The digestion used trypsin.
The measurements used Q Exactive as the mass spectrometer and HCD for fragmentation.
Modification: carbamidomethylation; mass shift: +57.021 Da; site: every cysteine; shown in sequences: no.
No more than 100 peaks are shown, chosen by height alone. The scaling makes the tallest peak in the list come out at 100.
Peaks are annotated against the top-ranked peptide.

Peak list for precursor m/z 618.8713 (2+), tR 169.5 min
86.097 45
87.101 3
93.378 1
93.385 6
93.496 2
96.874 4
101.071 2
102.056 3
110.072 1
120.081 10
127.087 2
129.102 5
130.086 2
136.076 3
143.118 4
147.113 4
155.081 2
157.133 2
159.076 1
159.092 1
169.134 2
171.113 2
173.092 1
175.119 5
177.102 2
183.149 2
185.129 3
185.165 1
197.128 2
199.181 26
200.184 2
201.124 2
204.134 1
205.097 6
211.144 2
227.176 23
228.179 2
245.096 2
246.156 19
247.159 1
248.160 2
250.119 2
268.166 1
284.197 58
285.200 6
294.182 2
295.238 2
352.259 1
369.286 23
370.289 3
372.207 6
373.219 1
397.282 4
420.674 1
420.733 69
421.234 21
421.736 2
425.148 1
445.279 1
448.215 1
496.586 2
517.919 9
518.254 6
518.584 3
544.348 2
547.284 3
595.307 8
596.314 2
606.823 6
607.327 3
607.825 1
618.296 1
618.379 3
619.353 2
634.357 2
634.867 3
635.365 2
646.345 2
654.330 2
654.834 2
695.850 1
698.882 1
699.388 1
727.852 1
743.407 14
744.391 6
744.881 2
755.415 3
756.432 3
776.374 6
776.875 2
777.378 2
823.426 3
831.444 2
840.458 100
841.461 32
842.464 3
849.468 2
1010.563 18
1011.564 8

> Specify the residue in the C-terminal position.
R, arginine.

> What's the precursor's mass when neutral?
A neutral mass of 1235.728 Da follows from (m/z − 1.00728) × 2.

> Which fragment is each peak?
y1 +R = 175.119, y2 +A = 246.156, y4 +SD = 448.215, y5 +V = 547.284, y7 +PV = 743.407, y7 2+ = 372.207, y8 +P = 840.458, y8 2+ = 420.733, y10 +GL = 1010.563, b2 +LL = 227.176, b3 +G = 284.197, b4 +L = 397.282, y8-NH3 = 823.426, a2 = 199.181, a4 = 369.286, int. LG-CO = 143.118, int. PV-CO = 169.134, int. LG = 171.113, int. LP-CO = 183.149, int. PV = 197.128, int. LP = 211.144, int. GLP = 268.166, int. PPV = 294.182, int. PPVVSD = 595.307, L/I immonium = 86.097, L/I immonium 13C = 87.101, a2 13C = 200.184, b2 13C = 228.179, y2 13C = 247.159, b3 13C = 285.200, a4 13C = 370.289, y8 2+ 13C = 421.234, y8 2+ 13C2 = 421.736, int. PPVVSD 13C = 596.314, y8 13C = 841.461, y8 13C2 = 842.464, y10 13C = 1011.564

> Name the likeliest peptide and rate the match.
LLGLPPVVSDAR
How sure: 99%

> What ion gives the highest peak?
That peak, m/z 840.458, is y8: the last 8 residues (PPVVSDAR), charge 1+.